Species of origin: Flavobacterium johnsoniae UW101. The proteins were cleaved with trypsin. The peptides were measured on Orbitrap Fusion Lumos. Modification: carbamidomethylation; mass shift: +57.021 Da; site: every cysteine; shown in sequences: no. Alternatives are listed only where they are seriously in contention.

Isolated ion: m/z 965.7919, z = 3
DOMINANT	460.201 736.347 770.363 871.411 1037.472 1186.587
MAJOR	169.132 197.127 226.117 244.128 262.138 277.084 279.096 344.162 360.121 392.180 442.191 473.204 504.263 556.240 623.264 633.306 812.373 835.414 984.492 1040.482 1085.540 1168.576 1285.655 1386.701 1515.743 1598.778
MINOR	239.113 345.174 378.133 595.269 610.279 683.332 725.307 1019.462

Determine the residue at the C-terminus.
Residue: lysine (K).

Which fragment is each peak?
169.132 [int. PV-CO]; 197.127 [int. PV]; 239.113 [int. TH]; 244.128 [y2-H2O]; 262.138 [y2]; 277.084 [int. M[Oxidation]E]; 279.096 [int. DY]; 344.162 [int. PVM[Oxidation]]; 345.174 [b3]; 360.121 [int. M[Oxidation]ET-H2O]; 378.133 [int. M[Oxidation]ET]; 392.180 [int. DYL]; 442.191 [b4-H2O]; 460.201 [b4]; 473.204 [int. PVM[Oxidation]E]; 504.263 [y4]; 595.269 [a5]; 623.264 [b5]; 633.306 [y5]; 736.347 [b6]; 770.363 [y6]; 835.414 [b7]; 871.411 [y7]; 984.492 [y8]; 1019.462 [b9-H2O]; 1037.472 [b9]; 1085.540 [y9]; 1168.576 [y10-H2O]; 1186.587 [y10]; 1285.655 [y11]; 1386.701 [y12]; 1515.743 [y13]; 1598.778 [y14-CH4SO]

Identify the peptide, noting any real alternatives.
TDKDYLVSDPVM[Oxidation]ETVTTLTHEELDK (99%)

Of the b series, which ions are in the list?
b3, b4, b5, b6, b7 and b9.

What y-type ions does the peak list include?
y2, y4, y5, y6, y7, y8, y9, y10, y11, y12 and y13.

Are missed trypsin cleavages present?
Missed sites: 1, after K3.

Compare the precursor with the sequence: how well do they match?
That is an error of -7.1 ppm, since the calculated m/z is 965.7987.